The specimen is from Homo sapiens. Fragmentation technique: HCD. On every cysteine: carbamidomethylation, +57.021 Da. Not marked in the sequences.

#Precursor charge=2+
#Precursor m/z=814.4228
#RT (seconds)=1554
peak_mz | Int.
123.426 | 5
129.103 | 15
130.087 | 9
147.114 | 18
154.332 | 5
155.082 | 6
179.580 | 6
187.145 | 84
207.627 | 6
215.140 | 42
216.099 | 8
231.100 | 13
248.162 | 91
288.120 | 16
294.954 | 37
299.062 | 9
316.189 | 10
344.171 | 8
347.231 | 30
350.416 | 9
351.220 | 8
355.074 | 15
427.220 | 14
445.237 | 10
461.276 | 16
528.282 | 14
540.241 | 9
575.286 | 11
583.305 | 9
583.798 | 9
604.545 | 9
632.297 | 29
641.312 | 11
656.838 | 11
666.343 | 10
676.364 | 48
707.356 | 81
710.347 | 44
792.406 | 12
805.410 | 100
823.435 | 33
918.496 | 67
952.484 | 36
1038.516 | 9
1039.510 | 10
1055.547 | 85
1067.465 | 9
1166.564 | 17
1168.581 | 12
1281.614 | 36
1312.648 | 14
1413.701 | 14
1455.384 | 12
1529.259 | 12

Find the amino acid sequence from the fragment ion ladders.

Precursor: m/z 814.4228; charge: 2+; neutral mass: 1626.831 Da.

Starting from water plus a proton (19.018), the y series reads from the C-terminus:
y1 147.114: +128.096 = K
y2 248.162: +101.048 = T
y3 347.231: +99.069 = V
y4 461.276: +114.045 = N
y6 676.364: +215.088 = maybe N + T, or Q + S; order not shown
y7 805.410: +129.046 = E
y8 918.496: +113.086 = L/I
y9 1055.547: +137.051 = H
y11 1312.648: +257.101 = maybe A + W, or C(+57.02) + P, or E + Q; order not shown
y12 1413.701: +101.053 = T
From the end of the y ladder to the whole peptide (MH+): 214.14 = maybe L/I + T; order not shown

b ladder (N-terminus first), start = proton (1.007):
b2 215.140: +214.133 = maybe L/I + T; order not shown
b3 316.189: +101.049 = T
b4 445.237: +129.048 = E
b6 710.347: +265.110 = maybe H + Q; order not shown
b7 823.435: +113.088 = L/I
b8 952.484: +129.049 = E
b9 1039.510: +87.026 = S
b11 1281.614: +242.104 = maybe N + Q; order not shown
How far from the last b ion to MH+ minus water? 328.21 = an unread stretch

Between the cleavages of b 445.237 and y 1055.547, by the precursor mass: 128.06 = Q
Between the cleavages of b 1039.510 and y 461.276, by the precursor mass: 128.06 = Q

Sequence with mass gaps: <214.133>TEQHLESQNVTK. Read L as L or I.

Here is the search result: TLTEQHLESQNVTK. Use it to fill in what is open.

TL accounts for the 214.133 gap (calc. 214.132).
Peptide mass: 1626.821 Da (calculated).

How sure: 99%
Fragment annotation:
| m/z | ion |
|---|---|
| 147.114 | y1 |
| 248.162 | y2 |
| 347.231 | y3 |
| 461.276 | y4 |
| 676.364 | y6 |
| 805.410 | y7 |
| 918.496 | y8 |
| 1055.547 | y9 |
| 528.282 | y9 2+ |
| 1312.648 | y11 |
| 656.838 | y11 2+ |
| 1413.701 | y12 |
| 707.356 | y12 2+ |
| 215.140 | b2 |
| 316.189 | b3 |
| 445.237 | b4 |
| 710.347 | b6 |
| 823.435 | b7 |
| 952.484 | b8 |
| 1039.510 | b9 |
| 1281.614 | b11 |
| 641.312 | b11 2+ |
| 129.103 | y1-H2O |
| 130.087 | y1-NH3 |
| 1038.516 | y9-NH3 |
| 583.305 | y10-H2O 2+ |
| 583.798 | y10-NH3 2+ |
| 427.220 | b4-H2O |
| 575.286 | b10-H2O 2+ |
| 632.297 | b11-H2O 2+ |
| 187.145 | a2 |
| 216.099 | internal SQ |
| 231.100 | internal TE |